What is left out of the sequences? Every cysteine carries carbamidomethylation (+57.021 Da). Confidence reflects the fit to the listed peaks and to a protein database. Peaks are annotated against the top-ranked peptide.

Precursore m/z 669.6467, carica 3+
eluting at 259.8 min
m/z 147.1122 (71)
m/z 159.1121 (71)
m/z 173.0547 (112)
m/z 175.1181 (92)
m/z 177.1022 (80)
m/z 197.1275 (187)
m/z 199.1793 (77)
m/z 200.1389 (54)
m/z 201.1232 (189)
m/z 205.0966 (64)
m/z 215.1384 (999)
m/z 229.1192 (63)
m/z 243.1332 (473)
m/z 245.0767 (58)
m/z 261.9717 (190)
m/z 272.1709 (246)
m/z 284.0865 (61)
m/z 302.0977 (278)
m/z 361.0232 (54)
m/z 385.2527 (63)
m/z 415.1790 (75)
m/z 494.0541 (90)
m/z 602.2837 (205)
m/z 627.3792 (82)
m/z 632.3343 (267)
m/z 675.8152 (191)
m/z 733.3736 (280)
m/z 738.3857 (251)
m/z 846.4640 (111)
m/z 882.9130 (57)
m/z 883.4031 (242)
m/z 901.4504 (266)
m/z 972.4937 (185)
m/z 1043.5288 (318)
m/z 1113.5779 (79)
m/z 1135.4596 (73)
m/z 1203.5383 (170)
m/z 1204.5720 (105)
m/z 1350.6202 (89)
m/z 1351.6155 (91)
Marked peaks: a2 (215.1384); b2 (243.1332); y9 (1043.5288); EGD internal (302.0977); y7 (901.4504); y6 (738.3857); y2 (272.1709); y10++ (602.2837); y11++ (675.8152); y8 (972.4937); y10 (1203.5383); GD internal (173.0547); y1 (175.1181); y11 iso1 (1351.6155); y11 (1350.6202); b4 (415.1790); y3 (385.2527); EGD-H2O internal (284.0865); DE internal (245.0767); y15++ (882.9130)
Matches:
1. LEGDEIFCAAYSHELPR [0.99]
Matched intensity: 64%
Backbone bonds with an ion: 11 of 16
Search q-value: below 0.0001
Source protein: Large ribosomal subunit protein uL18 (TRIADDRAFT_37180, B3RNF8)
Residues: 69-85
Neutral mass: 2005.918 Da
Order taken from the database: L1-E2, G3-D4, E5-I6, S12-E14

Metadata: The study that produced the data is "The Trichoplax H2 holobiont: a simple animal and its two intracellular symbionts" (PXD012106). Species: Trichoplax sp. H2. Sample conditions: material: whole animals. Cleavage enzyme: trypsin. Run on Q Exactive, fragmented with HCD.